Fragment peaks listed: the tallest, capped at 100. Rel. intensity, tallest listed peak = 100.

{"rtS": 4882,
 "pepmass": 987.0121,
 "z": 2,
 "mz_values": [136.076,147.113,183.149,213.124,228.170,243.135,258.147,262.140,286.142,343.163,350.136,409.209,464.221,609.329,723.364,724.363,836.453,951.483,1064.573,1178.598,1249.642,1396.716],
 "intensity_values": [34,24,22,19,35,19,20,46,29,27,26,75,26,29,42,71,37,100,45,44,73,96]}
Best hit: VKEGYFANIDINSLFDK
Chance of being right: 99%
Calculated mass: 1971.9942 Da
Share of listed intensity explained: 88%
Protein match: PH domain-containing protein DDB_G0275795 (DDB_G0275795, Q1ZXL0)
Location: 770-786
Neutral mass: 1972.010 Da
Order taken from the database: V1-K2, E3-Y5, S13-L14
Fragment matches: [(136.076, "imm(Y)"), (147.113, "y1"), (228.170, "b2"), (258.147, "internal KE"), (262.140, "y2"), (343.163, "internal NID"), (350.136, "internal EGY"), (409.209, "y3"), (609.329, "y5"), (723.364, "y6"), (724.363, "b6"), (836.453, "y7"), (951.483, "y8"), (1064.573, "y9"), (1178.598, "y10"), (1249.642, "y11"), (1396.716, "y12")]

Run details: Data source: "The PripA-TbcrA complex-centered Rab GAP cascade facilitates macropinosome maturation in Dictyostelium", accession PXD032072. The sample comes from Dictyostelium discoideum. Enzyme: trypsin. Which instrument and fragmentation? Q Exactive and HCD.